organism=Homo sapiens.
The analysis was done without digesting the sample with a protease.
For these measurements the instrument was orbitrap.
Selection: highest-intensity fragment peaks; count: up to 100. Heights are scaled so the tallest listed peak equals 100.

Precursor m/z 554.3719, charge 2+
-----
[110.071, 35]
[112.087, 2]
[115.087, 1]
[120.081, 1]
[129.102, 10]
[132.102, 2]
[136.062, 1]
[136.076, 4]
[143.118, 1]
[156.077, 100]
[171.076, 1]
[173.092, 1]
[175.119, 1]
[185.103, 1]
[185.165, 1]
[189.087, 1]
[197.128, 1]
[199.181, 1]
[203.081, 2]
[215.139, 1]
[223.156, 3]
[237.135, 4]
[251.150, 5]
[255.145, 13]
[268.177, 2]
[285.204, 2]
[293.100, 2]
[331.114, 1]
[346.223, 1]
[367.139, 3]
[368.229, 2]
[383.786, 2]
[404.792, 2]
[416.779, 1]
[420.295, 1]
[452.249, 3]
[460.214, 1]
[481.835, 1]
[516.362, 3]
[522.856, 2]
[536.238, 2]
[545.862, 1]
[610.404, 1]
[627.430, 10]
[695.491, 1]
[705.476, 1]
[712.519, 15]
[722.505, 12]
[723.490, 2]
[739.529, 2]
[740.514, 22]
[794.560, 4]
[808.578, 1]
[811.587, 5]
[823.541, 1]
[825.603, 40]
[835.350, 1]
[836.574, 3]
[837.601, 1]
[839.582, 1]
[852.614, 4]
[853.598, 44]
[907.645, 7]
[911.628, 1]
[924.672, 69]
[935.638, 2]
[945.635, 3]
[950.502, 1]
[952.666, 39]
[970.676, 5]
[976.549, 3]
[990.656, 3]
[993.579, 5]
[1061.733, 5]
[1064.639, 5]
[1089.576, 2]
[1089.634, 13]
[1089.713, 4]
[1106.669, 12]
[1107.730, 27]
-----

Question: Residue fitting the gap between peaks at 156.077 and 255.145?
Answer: The separation is 99.068, consistent with valine (V) at residue mass 99.068.

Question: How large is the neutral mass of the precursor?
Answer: Neutral mass: 1106.729 Da; formula: (m/z − 1.00728) × 2.

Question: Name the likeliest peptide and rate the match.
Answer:
1. KRLTKLLVH [almost certain, 99%]

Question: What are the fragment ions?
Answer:
imm H 110.071
imm R-NH3 112.087
y1 156.077
internal LT-H2O 197.128
internal LT 215.139
y2-H2O 237.135
y2 255.145
b2-NH3 268.177
b2 285.204
y3 368.229
precursor-NH3++ 545.862
b5-NH3 610.404
b5 627.430
a6 712.519
b6-H2O 722.505
b6-NH3 723.490
b6 740.514
y7 823.541
a7 825.603
b7-NH3 836.574
b7 853.598
a8 924.672
b8-NH3 935.638
b8 952.666
precursor 1107.730

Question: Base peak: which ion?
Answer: At m/z 156.077 the ion is y1, which denotes the last residue (H), charge 1+.

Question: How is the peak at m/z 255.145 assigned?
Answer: The m/z 255.145 peak is y2, meaning the last 2 residues (VH), charge 1+.